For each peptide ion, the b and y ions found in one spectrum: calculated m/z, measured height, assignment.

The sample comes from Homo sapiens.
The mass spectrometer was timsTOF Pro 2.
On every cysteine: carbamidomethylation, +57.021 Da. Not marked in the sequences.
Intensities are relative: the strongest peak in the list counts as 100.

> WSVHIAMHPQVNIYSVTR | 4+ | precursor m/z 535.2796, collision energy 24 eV
m=700.848 h=100.0 <b12++>
m=462.267 h=80.2 <y4>
m=757.390 h=56.3 <b13++>
m=625.330 h=55.9 <y5>
m=758.390 h=36.4 <y13++>
m=375.235 h=17.5 <y3>
m=643.827 h=16.7 <b11++>
m=510.246 h=15.4 <b4>
m=594.293 h=12.5 <b10++>
m=962.466 h=11.2 <b8>
m=313.169 h=10.3 <y5++>
m=838.922 h=9.9 <b14++>
m=426.732 h=9.8 <y7++>
m=276.167 h=9.2 <y2>
m=852.457 h=9.0 <y7>
m=588.822 h=8.7 <y10++>
m=623.330 h=8.2 <b5>
m=883.462 h=7.9 <y15++>
m=1059.519 h=7.8 <b9>
m=369.711 h=7.4 <y6++>
m=882.438 h=7.2 <b15++>
m=255.627 h=6.7 <b4++>
m=814.932 h=6.7 <y14++>
m=738.414 h=6.5 <y6>
m=1079.584 h=5.7 <y9>
m=694.367 h=5.6 <b6>
m=481.737 h=4.1 <b8++>
m=825.408 h=4.0 <b7>
m=976.512 h=3.2 <y17++>
m=530.263 h=1.5 <b9++>

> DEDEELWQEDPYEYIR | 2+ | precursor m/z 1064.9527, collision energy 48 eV
m=1212.553 h=100.0 <y9>
m=618.189 h=98.7 <b5>
m=451.266 h=76.6 <y3>
m=360.104 h=70.8 <b3>
m=1045.411 h=68.8 <b8>
m=840.425 h=64.9 <y6>
m=743.372 h=61.0 <y5>
m=731.273 h=56.5 <b6>
m=917.352 h=48.7 <b7>
m=1084.495 h=45.5 <y8>
m=955.452 h=42.2 <y7>
m=1289.480 h=35.1 <b10>
m=1398.632 h=34.4 <y10>
m=489.146 h=32.5 <b4>

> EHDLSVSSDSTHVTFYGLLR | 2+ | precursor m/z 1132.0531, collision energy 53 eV
m=582.252 h=100.0 <b5>
m=175.119 h=98.0 <y1>
m=681.320 h=87.9 <b6>
m=495.220 h=85.8 <b4>
m=382.136 h=75.8 <b3>
m=621.372 h=58.6 <y5>
m=1582.786 h=47.5 <y14>
m=1105.615 h=25.2 <y9>
m=970.411 h=22.2 <b9>

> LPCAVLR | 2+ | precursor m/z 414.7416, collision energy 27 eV
m=618.339 h=100.0 <y5>
m=458.309 h=32.4 <y4>
m=715.392 h=30.9 <y6>
m=387.271 h=20.0 <y3>
m=541.280 h=12.0 <b5>
m=371.175 h=11.3 <b3>
m=288.203 h=9.5 <y2>
m=442.212 h=7.6 <b4>

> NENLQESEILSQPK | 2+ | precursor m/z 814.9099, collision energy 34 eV
m=815.353 h=100.0 <b7>
m=244.166 h=64.6 <y2>
m=372.224 h=41.7 <y3>
m=572.340 h=38.4 <y5>
m=471.220 h=35.7 <b4>
m=1257.596 h=30.8 <b11>
m=1158.600 h=28.2 <y10>
m=814.467 h=27.5 <y7>
m=1057.480 h=25.2 <b9>

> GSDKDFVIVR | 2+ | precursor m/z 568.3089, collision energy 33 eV
m=633.408 h=100.0 <y5>
m=486.340 h=51.9 <y4>
m=991.557 h=49.4 <y8>
m=749.346 h=44.4 <b7>
m=387.271 h=37.6 <y3>
m=876.530 h=25.3 <y7>
m=748.435 h=22.2 <y6>